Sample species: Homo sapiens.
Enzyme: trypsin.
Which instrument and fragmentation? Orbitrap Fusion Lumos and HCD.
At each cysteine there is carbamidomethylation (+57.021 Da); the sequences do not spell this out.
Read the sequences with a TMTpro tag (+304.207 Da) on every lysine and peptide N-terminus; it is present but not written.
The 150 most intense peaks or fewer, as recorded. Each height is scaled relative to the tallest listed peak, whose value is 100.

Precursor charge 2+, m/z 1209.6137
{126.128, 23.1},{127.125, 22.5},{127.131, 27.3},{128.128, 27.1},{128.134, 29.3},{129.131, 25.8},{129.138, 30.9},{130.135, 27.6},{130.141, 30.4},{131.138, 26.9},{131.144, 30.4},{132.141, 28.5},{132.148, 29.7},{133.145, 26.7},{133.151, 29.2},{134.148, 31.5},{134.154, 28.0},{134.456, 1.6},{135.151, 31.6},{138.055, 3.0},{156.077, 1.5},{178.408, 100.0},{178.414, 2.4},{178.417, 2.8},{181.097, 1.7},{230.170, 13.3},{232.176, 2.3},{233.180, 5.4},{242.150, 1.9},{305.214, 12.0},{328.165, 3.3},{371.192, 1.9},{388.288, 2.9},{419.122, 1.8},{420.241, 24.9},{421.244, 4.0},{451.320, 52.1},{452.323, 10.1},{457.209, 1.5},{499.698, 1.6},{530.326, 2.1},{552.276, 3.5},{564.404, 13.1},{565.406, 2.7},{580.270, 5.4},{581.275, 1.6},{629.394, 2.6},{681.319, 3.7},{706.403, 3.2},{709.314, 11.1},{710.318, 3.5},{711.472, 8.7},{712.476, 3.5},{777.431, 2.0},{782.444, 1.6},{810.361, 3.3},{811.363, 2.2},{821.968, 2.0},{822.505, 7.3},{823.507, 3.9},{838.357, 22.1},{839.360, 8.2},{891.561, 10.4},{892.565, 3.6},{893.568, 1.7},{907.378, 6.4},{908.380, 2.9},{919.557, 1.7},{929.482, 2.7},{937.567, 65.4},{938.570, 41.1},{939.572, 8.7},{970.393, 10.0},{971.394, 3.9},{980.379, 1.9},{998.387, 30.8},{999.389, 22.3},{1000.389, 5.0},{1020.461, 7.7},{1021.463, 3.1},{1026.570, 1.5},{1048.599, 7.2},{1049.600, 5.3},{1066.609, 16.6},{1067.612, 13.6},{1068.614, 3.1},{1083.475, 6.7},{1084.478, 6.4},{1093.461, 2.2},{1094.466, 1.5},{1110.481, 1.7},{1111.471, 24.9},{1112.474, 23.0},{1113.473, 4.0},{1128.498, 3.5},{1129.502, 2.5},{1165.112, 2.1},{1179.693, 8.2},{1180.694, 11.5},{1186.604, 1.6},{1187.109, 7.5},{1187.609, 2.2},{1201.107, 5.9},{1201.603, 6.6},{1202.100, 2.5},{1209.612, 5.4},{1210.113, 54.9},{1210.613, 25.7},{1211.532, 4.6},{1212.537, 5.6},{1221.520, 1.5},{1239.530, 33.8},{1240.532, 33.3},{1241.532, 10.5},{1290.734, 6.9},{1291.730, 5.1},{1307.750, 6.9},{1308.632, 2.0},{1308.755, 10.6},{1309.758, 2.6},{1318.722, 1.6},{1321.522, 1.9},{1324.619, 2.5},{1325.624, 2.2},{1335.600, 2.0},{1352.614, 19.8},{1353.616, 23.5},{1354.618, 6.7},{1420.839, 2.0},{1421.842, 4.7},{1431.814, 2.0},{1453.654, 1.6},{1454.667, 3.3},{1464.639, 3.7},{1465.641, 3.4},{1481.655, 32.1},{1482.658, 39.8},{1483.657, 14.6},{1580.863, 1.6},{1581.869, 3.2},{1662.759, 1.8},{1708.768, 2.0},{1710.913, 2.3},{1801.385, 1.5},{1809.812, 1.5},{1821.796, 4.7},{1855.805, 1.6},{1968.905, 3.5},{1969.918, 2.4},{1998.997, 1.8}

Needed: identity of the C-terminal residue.
Lysine, written K.

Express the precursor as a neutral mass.
Taking the proton mass 1.00728 off the m/z and then multiplying by 2 gives 2417.213 Da.

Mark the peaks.
451.320 = y1, 564.404 = y2, 711.472 = y3, 937.567 = y5, 1066.609 = y6, 1179.693 = y7, 1307.750 = y8, 1420.839 = y9, 1580.863 = y10, 1998.997 = y13, 420.241 = b1, 580.270 = b2, 709.314 = b3, 838.357 = b4, 998.387 = b5, 1111.471 = b6, 1239.530 = b7, 1352.614 = b8, 1481.655 = b9, 822.505 = y4-H2O, 919.557 = y5-H2O, 1048.599 = y6-H2O, 1290.734 = y8-NH3, 980.379 = b5-H2O, 1093.461 = b6-H2O, 1221.520 = b7-H2O, 1464.639 = b9-NH3, 552.276 = a2, 681.319 = a3, 810.361 = a4, 970.393 = a5, 1083.475 = a6, 1211.532 = a7, 1324.619 = a8, 1453.654 = a9, 1201.107 = precursor-NH3 2+, 1209.612 = precursor 2+, 242.150 = internal IQ, 371.192 = internal QLE, 419.122 = internal CEE, 305.214 = intact tag, 126.128 = reporter ion, 127.125 = reporter ion, 127.131 = reporter ion, 128.128 = reporter ion, 128.134 = reporter ion, 129.131 = reporter ion, 129.138 = reporter ion, 130.135 = reporter ion, 130.141 = reporter ion, 131.138 = reporter ion, 131.144 = reporter ion, 132.141 = reporter ion, 132.148 = reporter ion, 133.145 = reporter ion, 133.151 = reporter ion, 134.148 = reporter ion, 134.154 = reporter ion, 135.151 = reporter ion, 421.244 = b1 isotope, 452.323 = y1 isotope, 565.406 = y2 isotope, 581.275 = b2 isotope, 710.318 = b3 isotope, 712.476 = y3 isotope, 811.363 = a4 isotope, 823.507 = y4-H2O isotope, 839.360 = b4 isotope, 938.570 = y5 isotope, 939.572 = y5 2nd isotope, 971.394 = a5 isotope, 999.389 = b5 isotope, 1000.389 = b5 2nd isotope, 1049.600 = y6-H2O isotope, 1067.612 = y6 isotope, 1068.614 = y6 2nd isotope, 1084.478 = a6 isotope, 1094.466 = b6-H2O isotope, 1112.474 = b6 isotope, 1113.473 = b6 2nd isotope, 1180.694 = y7 isotope, 1201.603 = precursor-NH3 2+ isotope, 1202.100 = precursor-NH3 2+ 2nd isotope, 1212.537 = a7 isotope, 1240.532 = b7 isotope, 1241.532 = b7 2nd isotope, 1291.730 = y8-NH3 isotope, 1308.755 = y8 isotope, 1309.758 = y8 2nd isotope, 1325.624 = a8 isotope, 1353.616 = b8 isotope, 1354.618 = b8 2nd isotope, 1465.641 = b9-NH3 isotope, 1482.658 = b9 isotope, 1483.657 = b9 2nd isotope

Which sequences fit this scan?
1. DCEECIQLEPT(fo)FIK - strong

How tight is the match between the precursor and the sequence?
+1.0 ppm, based on a calculated m/z of 1209.6125.

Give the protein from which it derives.
Stress-induced-phosphoprotein 1 (STIP1, P31948), residues 416 to 429.